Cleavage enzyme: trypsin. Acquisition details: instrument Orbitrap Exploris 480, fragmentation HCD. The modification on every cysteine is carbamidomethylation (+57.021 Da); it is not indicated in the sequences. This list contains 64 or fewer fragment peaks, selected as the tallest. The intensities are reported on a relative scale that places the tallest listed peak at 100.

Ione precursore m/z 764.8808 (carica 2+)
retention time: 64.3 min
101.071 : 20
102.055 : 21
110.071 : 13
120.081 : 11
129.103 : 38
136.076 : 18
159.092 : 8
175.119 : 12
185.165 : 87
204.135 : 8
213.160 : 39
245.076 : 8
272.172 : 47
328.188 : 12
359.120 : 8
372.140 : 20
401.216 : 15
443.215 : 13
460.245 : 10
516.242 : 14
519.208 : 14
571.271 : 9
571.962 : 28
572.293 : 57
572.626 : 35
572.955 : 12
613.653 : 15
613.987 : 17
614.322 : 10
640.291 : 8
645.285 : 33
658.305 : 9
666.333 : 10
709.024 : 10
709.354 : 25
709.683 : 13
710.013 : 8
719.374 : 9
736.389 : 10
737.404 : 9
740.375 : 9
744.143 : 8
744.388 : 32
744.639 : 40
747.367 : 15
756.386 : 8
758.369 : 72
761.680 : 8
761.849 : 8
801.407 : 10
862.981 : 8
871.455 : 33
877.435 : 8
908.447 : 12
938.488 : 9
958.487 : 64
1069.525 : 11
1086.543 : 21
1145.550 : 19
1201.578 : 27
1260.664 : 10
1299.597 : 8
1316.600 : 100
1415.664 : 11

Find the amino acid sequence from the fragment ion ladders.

Given a precursor m/z of 764.8808 and a charge of 2+, the neutral mass equals 1527.747 Da.

y ladder (C-terminus first), start = water + proton (19.018):
y1 175.119: +156.101 = R
y2 272.172: +97.053 = P
y3 401.216: +129.044 = E
y4 516.242: +115.026 = D
y5 645.285: +129.043 = E
y6 758.369: +113.084 = L/I
y7 871.455: +113.086 = L/I
y8 958.487: +87.032 = S
y9 1086.543: +128.056 = Q
y10 1201.578: +115.035 = D
y11 1316.600: +115.022 = D
y12 1415.664: +99.064 = V
What is left from the last y ion to MH+: 113.09 = L/I

b series, read from the N-terminus, beginning at a proton (1.007):
b2 213.160: +212.153 = a gap that could be L/I + V
b3 328.188: +115.028 = D
b4 443.215: +115.027 = D
b5 571.271: +128.056 = Q
b6 658.305: +87.034 = S

The spectrum is assigned to IVDDQSILEDEPR, calculated mass 1527.742 Da. Telling L from I takes more than these masses.

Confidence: firm, 99%
Peak annotations:
y11	1316.600
a2	185.165
y6	758.369
y8	958.487
y2	272.172
b2	213.160
y5	645.285
y7	871.455
y10	1201.578
y9	1086.543
immonium E	102.055
immonium Q	101.071
y3	401.216
y4	516.242
b4	443.215
y1	175.119
b3	328.188
y9-17	1069.525
y12	1415.664
b5	571.271
b6	658.305
internal DDQ	359.120
b6-18	640.291
internal ED	245.076